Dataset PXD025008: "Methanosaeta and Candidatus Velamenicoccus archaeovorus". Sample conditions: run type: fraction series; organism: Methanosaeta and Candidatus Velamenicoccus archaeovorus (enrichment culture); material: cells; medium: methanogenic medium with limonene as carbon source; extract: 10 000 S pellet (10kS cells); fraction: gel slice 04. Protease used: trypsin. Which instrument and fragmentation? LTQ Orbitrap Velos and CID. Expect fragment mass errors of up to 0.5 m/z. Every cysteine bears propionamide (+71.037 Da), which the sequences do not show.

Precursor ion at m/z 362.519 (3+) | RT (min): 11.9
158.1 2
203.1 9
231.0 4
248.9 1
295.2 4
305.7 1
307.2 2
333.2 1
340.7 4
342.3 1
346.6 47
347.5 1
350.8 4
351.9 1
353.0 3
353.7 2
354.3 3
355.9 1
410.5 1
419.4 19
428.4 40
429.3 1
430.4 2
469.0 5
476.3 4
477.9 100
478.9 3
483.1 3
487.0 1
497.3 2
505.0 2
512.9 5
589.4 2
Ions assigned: y4 476.3 | y5 589.4 | y5++ 295.2 | y7++ 428.4 | y8++ 477.9 | b2 231.0 | y7-H2O++ 419.4 | a2 203.1
Candidate: MVEHLSQNK
Match probability: 98%
Modifications: none; Chemical formula: C45H76N14O15S; Intensity explained: 64%; Cleavages seen: 4 of 8; Order taken from the database: E3-H4, S6-K9